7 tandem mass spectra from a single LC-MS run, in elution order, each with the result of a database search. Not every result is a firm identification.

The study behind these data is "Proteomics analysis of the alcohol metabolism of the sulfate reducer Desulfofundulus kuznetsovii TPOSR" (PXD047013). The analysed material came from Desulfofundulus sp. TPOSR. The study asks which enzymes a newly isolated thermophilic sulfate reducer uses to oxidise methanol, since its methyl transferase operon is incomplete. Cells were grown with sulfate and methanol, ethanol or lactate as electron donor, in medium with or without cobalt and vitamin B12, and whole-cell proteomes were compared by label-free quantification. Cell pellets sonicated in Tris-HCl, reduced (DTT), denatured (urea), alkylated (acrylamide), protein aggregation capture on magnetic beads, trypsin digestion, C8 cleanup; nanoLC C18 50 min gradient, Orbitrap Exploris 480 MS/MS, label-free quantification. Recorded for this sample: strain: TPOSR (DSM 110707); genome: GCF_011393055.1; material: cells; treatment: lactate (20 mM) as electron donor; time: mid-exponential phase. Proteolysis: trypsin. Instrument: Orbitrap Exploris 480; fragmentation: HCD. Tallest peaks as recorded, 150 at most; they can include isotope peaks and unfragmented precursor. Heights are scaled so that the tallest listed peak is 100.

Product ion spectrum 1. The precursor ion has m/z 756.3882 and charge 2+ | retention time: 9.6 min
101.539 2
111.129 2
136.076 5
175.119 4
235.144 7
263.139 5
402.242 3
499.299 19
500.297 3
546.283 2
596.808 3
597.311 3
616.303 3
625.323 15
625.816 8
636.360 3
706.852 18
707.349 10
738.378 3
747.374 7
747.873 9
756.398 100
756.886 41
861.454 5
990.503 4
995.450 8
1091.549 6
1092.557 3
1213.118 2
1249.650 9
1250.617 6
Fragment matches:
* 175.119 = y1
* 402.242 = y4
* 499.299 = y5
* 636.360 = y6
* 861.454 = y8
* 990.503 = y9
* 1091.549 = y10
* 546.283 = y10²⁺
* 596.808 = y11²⁺
* 1249.650 = y12
* 625.323 = y12²⁺
* 706.852 = y13²⁺
* 263.139 = b2
* 616.303 = y12-H2O²⁺
* 995.450 = b9-H2O
* 235.144 = a2
* 747.374 = parent-H2O²⁺
* 747.873 = parent-NH3²⁺
* 136.076 = Imm-Y
* 597.311 = y11²⁺ 13C
* 707.349 = y13²⁺ 13C
* 1092.557 = y10 13C
Best match: VYGTTED(-h2o)KHPGVAR
Confidence in the match: 75%
Alternatives: VYGTTE(-h2o)DKHPGVAR [10%]; anything else [15%]

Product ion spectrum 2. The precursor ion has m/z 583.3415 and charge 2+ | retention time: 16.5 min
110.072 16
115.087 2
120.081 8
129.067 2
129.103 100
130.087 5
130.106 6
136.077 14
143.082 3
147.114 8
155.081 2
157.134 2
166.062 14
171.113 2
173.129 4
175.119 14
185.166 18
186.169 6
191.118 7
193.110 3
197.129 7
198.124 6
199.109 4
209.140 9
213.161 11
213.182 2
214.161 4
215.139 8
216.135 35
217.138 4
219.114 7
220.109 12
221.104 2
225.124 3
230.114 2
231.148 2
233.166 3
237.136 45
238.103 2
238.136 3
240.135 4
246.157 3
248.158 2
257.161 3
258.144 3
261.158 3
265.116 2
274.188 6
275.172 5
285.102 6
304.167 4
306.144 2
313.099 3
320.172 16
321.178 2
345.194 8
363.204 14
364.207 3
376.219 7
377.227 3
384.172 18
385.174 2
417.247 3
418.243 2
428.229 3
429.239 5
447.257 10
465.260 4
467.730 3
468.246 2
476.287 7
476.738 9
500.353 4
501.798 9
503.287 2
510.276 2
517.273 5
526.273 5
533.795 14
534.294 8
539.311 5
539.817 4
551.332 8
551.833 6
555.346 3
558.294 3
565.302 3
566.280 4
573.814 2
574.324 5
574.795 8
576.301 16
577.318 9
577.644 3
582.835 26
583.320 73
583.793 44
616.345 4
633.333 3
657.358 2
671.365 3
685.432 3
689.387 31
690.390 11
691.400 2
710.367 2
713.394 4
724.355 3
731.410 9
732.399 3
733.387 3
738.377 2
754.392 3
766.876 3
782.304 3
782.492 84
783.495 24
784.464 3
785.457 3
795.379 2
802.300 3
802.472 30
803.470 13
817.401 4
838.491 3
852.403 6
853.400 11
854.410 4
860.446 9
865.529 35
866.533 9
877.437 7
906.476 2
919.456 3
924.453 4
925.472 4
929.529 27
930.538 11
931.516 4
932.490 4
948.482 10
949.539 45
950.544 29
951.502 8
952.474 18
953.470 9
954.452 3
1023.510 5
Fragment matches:
* 147.114 = y1
* 275.172 = y2
* 376.219 = y3
* 447.257 = y4
* 576.301 = y5
* 689.387 = y6
* 345.194 = y6²⁺
* 802.472 = y7
* 949.539 = y8
* 216.135 = b2
* 363.204 = b3
* 476.287 = b4
* 129.103 = y1-H2O
* 130.087 = y1-NH3
* 257.161 = y2-H2O
* 258.144 = y2-NH3
* 558.294 = y5-H2O
* 784.464 = y7-H2O
* 931.516 = y8-H2O
* 198.124 = b2-H2O
* 199.109 = b2-NH3
* 574.324 = parent-NH3²⁺
* 582.835 = parent²⁺
* 503.287 = internal FIIE
* 120.081 = Imm-F
* 130.106 = y1-H2O 13C
* 217.138 = b2 13C
* 364.207 = b3 13C
* 690.390 = y6 13C
* 803.470 = y7 13C
* 950.544 = y8 13C
Best match: SKFIIEATQK isolated at M+1
Confidence in the match: 99%
Alternatives: none close
Matched intensity: 33% | Backbone bonds with an ion: 8 of 9 | Order taken from the database: S1-K2

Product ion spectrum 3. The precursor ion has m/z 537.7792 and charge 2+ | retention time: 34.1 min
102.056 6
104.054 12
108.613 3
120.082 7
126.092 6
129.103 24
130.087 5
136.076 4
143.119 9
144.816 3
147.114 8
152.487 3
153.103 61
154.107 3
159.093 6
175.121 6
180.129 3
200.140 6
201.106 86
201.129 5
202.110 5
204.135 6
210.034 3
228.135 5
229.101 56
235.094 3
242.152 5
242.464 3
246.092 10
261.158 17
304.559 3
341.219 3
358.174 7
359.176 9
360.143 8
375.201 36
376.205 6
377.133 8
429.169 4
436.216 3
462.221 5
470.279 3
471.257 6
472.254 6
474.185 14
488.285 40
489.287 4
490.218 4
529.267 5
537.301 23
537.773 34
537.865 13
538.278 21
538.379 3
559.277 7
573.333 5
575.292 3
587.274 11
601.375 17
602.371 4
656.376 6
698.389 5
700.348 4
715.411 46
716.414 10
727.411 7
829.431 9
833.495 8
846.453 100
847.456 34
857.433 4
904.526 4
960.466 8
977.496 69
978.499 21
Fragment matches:
* 147.114 = y1
* 204.135 = y2
* 261.158 = y3
* 375.201 = y4
* 488.285 = y5
* 601.375 = y6
* 715.411 = y7
* 846.453 = y8
* 977.496 = y9
* 229.101 = b2
* 360.143 = b3
* 474.185 = b4
* 587.274 = b5
* 700.348 = b6
* 129.103 = y1-H2O
* 130.087 = y1-NH3
* 358.174 = y4-NH3
* 471.257 = y5-NH3
* 698.389 = y7-NH3
* 829.431 = y8-NH3
* 960.466 = y9-NH3
* 201.106 = a2
* 559.277 = a5
* 529.267 = parent-NH3²⁺
* 200.140 = internal NI-CO
* 228.135 = internal NI
* 246.092 = internal MN
* 341.219 = internal NIL
* 359.176 = internal MNI
* 377.133 = internal MMN
* 490.218 = internal MMNI
* 104.054 = Imm-M
* 202.110 = a2 13C
* 376.205 = y4 13C
* 489.287 = y5 13C
* 716.414 = y7 13C
* 847.456 = y8 13C
* 978.499 = y9 13C
Best match: PMMNILNGGK
Confidence in the match: 99%
Alternatives: none close
Matched intensity: 71% | Backbone bonds with an ion: 9 of 9 | Cleavage: one end was not made by the enzyme | Order taken from the database: none

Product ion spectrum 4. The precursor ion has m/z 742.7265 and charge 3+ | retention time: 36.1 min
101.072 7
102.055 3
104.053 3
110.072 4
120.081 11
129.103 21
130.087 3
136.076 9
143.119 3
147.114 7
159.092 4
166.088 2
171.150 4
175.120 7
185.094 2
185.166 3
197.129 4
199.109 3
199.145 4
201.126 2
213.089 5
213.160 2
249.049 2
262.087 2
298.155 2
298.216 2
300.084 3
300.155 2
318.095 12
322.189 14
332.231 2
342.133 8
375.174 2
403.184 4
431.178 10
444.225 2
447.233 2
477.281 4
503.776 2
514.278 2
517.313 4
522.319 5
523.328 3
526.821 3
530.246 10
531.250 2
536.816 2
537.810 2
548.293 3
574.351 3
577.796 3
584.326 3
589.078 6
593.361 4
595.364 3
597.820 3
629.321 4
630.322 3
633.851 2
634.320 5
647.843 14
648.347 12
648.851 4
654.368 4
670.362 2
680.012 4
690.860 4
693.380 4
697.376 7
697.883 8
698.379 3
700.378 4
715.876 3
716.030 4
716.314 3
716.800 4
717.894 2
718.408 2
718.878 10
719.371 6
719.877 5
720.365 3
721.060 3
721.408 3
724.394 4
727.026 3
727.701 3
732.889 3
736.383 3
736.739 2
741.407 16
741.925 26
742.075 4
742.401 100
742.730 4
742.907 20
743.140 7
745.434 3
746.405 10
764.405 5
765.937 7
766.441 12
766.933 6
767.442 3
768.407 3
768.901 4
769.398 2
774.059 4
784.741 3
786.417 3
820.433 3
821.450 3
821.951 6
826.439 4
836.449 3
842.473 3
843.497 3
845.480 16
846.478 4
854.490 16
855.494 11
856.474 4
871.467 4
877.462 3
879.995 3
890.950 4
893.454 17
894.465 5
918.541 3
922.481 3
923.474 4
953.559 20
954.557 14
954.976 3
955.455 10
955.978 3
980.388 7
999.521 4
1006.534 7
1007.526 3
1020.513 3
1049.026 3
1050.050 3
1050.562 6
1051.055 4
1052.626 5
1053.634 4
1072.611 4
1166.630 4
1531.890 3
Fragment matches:
* 147.114 = y1
* 332.231 = y3
* 574.351 = y5
* 746.405 = y7
* 845.480 = y8
* 1072.611 = y10
* 536.816 = y10²⁺
* 693.380 = b6
* 764.405 = b7
* 893.454 = b8
* 447.233 = b8²⁺
* 1006.534 = b9
* 503.776 = b9²⁺
* 634.320 = b11²⁺
* 690.860 = b12²⁺
* 768.901 = b14²⁺
* 129.103 = y1-H2O
* 130.087 = y1-NH3
* 721.060 = parent-CH4SO³⁺
* 736.383 = parent-H2O³⁺
* 742.401 = parent³⁺
* 102.055 = Imm-E
* 104.053 = Imm-M
* 742.730 = parent³⁺ 13C
* 769.398 = b14²⁺ 13C
* 846.478 = y8 13C
* 894.465 = b8 13C
Best match: RPEPNVAEIM(ox)NIVGDIEGKK isolated at M+1
Confidence in the match: 98%
Alternatives: none close
Matched intensity: 28% | Backbone bonds with an ion: 12 of 19 | Order taken from the database: R1-V6, I16-E17, G18-K19

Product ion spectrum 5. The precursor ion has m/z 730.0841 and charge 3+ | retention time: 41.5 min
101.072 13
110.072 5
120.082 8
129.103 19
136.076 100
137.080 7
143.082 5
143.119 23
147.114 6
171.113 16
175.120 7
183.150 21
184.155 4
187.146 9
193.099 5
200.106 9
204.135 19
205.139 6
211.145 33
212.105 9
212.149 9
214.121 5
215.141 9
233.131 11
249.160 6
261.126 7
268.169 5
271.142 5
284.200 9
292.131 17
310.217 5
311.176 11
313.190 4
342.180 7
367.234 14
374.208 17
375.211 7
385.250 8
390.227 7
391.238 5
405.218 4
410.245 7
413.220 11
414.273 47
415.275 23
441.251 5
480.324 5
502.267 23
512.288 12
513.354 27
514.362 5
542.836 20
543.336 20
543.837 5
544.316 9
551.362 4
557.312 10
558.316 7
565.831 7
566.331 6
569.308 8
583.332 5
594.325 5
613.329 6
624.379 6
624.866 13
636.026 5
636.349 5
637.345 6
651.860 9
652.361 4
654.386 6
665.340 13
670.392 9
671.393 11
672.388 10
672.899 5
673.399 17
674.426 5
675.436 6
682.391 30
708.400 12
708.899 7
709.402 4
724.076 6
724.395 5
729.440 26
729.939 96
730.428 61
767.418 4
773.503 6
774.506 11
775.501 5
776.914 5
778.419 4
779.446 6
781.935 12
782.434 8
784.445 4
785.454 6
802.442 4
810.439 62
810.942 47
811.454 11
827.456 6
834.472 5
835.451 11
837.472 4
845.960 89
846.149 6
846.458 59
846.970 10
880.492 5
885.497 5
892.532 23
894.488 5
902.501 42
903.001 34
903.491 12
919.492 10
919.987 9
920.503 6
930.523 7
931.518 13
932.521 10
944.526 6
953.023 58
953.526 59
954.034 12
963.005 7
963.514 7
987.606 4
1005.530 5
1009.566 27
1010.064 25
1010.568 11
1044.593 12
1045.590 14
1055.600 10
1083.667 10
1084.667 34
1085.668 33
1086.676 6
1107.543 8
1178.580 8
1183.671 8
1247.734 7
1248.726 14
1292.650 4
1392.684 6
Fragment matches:
* 175.120 = y1
* 513.354 = y4
* 565.831 = y9²⁺
* 651.860 = y11²⁺
* 708.400 = y12²⁺
* 781.935 = y13²⁺
* 810.439 = y14²⁺
* 845.960 = y15²⁺
* 953.023 = y17²⁺
* 1009.566 = y18²⁺
* 171.113 = b2
* 284.200 = b3
* 385.250 = b4
* 902.501 = b17²⁺
* 557.312 = y9-NH3²⁺
* 944.526 = y17-NH3²⁺
* 367.234 = b4-H2O
* 480.324 = b5-H2O
* 551.362 = b6-H2O
* 672.388 = b13-H2O²⁺
* 143.119 = a2
* 724.076 = parent-H2O³⁺
* 724.395 = parent-NH3³⁺
* 101.072 = Imm-Q
* 120.082 = Imm-F
* 514.362 = y4 13C
* 566.331 = y9²⁺ 13C
* 652.361 = y11²⁺ 13C
* 708.899 = y12²⁺ 13C
* 709.402 = y12²⁺ 13C2
* 782.434 = y13²⁺ 13C
* 810.942 = y14²⁺ 13C
* 846.458 = y15²⁺ 13C
* 903.001 = b17²⁺ 13C
* 953.526 = y17²⁺ 13C
* 954.034 = y17²⁺ 13C2
* 1010.064 = y18²⁺ 13C
* 1010.568 = y18²⁺ 13C2
Best match: GILTLAGFLGDRFAQN(deam)KPLR
Confidence in the match: 75%
Alternatives: GILTLAGFLGDRFAQ(deam)NKPLR [20%]

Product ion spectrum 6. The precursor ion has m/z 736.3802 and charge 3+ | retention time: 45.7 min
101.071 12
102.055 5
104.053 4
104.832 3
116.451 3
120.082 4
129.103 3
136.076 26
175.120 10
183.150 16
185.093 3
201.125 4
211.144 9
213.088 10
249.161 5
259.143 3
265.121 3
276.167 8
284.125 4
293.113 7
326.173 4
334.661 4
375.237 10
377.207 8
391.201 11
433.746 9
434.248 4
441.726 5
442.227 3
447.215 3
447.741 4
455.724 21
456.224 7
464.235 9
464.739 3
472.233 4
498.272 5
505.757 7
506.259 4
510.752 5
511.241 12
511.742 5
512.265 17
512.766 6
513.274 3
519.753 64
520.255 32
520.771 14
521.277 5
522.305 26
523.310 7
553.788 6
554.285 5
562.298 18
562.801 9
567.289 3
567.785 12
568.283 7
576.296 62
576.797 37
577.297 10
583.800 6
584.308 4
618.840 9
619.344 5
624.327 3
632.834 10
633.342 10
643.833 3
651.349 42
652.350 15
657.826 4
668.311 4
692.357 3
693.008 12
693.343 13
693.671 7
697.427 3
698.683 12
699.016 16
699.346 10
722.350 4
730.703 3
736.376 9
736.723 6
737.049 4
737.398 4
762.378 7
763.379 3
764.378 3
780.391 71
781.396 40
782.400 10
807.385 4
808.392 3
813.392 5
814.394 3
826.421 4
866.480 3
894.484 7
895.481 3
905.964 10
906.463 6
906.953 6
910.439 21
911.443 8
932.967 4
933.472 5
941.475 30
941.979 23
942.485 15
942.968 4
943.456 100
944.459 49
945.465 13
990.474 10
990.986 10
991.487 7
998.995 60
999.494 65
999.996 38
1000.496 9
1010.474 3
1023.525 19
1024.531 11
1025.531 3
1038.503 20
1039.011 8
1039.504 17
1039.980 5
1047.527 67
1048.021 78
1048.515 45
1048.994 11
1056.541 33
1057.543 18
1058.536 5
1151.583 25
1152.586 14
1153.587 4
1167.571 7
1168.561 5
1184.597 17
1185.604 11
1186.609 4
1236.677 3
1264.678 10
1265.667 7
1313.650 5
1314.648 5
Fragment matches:
* 175.120 = y1
* 276.167 = y2
* 375.237 = y3
* 522.305 = y4
* 651.349 = y5
* 780.391 = y6
* 943.456 = y7
* 472.233 = y7²⁺
* 1056.541 = y8
* 1184.597 = y9
* 1313.650 = y10
* 905.964 = y14²⁺
* 941.475 = y15²⁺
* 998.995 = y16²⁺
* 1047.527 = y17²⁺
* 698.683 = y17³⁺
* 211.144 = b2
* 326.173 = b3
* 391.201 = b7²⁺
* 894.484 = b8
* 447.741 = b8²⁺
* 1023.525 = b9
* 512.265 = b9²⁺
* 1151.583 = b10
* 576.296 = b10²⁺
* 1264.678 = b11
* 632.834 = b11²⁺
* 259.143 = y2-NH3
* 633.342 = y5-H2O
* 762.378 = y6-H2O
* 1167.571 = y9-NH3
* 583.800 = y9-H2O²⁺
* 932.967 = y15-NH3²⁺
* 990.474 = y16-NH3²⁺
* 1038.503 = y17-H2O²⁺
* 567.289 = b10-H2O²⁺
* 567.785 = b10-NH3²⁺
* 624.327 = b11-NH3²⁺
* 183.150 = a2
* 1236.677 = a11
* 730.703 = parent-NH3³⁺
* 736.376 = parent³⁺
* 185.093 = internal PD-CO
* 201.125 = internal VT
* 213.088 = internal PD
* 265.121 = internal YE-CO
* 284.125 = internal PDA
* 293.113 = internal YE
* 668.311 = internal PDANRN
* 101.071 = Imm-Q
* 102.055 = Imm-E
* 120.082 = Imm-F
* 136.076 = Imm-Y
* 512.766 = b9²⁺ 13C
* 523.310 = y4 13C
* 568.283 = b10-NH3²⁺ 13C
* 576.797 = b10²⁺ 13C
* 577.297 = b10²⁺ 13C2
* 652.350 = y5 13C
* 699.016 = y17³⁺ 13C
* 699.346 = y17³⁺ 13C2
* 763.379 = y6-H2O 13C
* 764.378 = y6-H2O 13C2
* 781.396 = y6 13C
* 782.400 = y6 13C2
* 895.481 = b8 13C
* 906.463 = y14²⁺ 13C
* 933.472 = y15-NH3²⁺ 13C
* 941.979 = y15²⁺ 13C
* 942.485 = y15²⁺ 13C2
* 944.459 = y7 13C
* 945.465 = y7 13C2
* 999.494 = y16²⁺ 13C
* 999.996 = y16²⁺ 13C2
* 1000.496 = y16²⁺ 13C3
* 1024.531 = b9 13C
* 1025.531 = b9 13C2
* 1039.011 = y17-H2O²⁺ 13C
* 1039.504 = y17-H2O²⁺ 13C2
* 1048.021 = y17²⁺ 13C
* 1048.515 = y17²⁺ 13C2
* 1057.543 = y8 13C
* 1152.586 = b10 13C
* 1153.587 = b10 13C2
* 1185.604 = y9 13C
* 1186.609 = y9 13C2
* 1314.648 = y10 13C
Best match: LPDANRNLEQLYEEFVTR
Confidence in the match: 99%
Alternatives: none close
Matched intensity: 76% | Backbone bonds with an ion: 15 of 17 | Cleavage: one end was not made by the enzyme | Order taken from the database: N5-N7

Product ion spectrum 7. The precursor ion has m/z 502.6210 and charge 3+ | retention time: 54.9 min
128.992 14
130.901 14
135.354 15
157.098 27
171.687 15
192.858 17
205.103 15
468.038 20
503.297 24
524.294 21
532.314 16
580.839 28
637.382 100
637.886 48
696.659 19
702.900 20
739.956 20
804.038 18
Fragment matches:
* 524.294 = y9²⁺
* 580.839 = y10²⁺
* 637.382 = y11²⁺
* 702.900 = y12²⁺
* 205.103 = a2
* 637.886 = y11²⁺ 13C
Best match: TMLLPGLLEVLER with a sodium ion in place of a proton (+21.982 Da) (unlocalised)
Confidence in the match: 30%
Alternatives: anything else [70%]